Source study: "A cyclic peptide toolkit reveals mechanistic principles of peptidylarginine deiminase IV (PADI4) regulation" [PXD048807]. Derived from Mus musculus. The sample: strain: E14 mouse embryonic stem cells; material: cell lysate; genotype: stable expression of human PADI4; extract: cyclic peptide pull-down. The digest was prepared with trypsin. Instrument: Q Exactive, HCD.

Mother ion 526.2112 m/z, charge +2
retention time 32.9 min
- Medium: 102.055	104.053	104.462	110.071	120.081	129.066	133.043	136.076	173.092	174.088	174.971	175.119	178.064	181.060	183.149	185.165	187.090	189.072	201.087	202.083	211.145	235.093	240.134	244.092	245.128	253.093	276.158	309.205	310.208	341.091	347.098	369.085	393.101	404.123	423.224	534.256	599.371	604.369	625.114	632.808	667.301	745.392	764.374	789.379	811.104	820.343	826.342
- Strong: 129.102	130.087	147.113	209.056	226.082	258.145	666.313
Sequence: (pyro)-QNC(cam)DQFEK (confidence 0.99)
Mods: cyclisation to pyroglutamate on the N-terminus and carbamidomethylation on C3
Monoisotopic mass: 1050.4077 Da
Error: +0.2 ppm
Intensity explained: 56%
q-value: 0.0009
Protein match: Albumin (ALB, P02769)
Location: 413-420
Protein's organism: Bos taurus
Observed mass: 1050.408 Da
Residues whose order the peaks leave open: Q1-N2, D4-Q5
Peak annotations: 147.113: y_1 | 276.158: y_2 | 423.224: y_3 | 666.313: y_5 | 826.342: y_6 | 226.082: b_2 | 129.102: y_1-H2O | 130.087: y_1-NH3 | 258.145: y_2-H2O | 534.256: y_4-NH3 | 209.056: b_2-NH3 | 369.085: b_3-NH3 | 244.092: DQ internal | 404.123: C(cam)DQ internal | 102.055: E immonium | 120.081: F immonium | 133.043: C(cam) immonium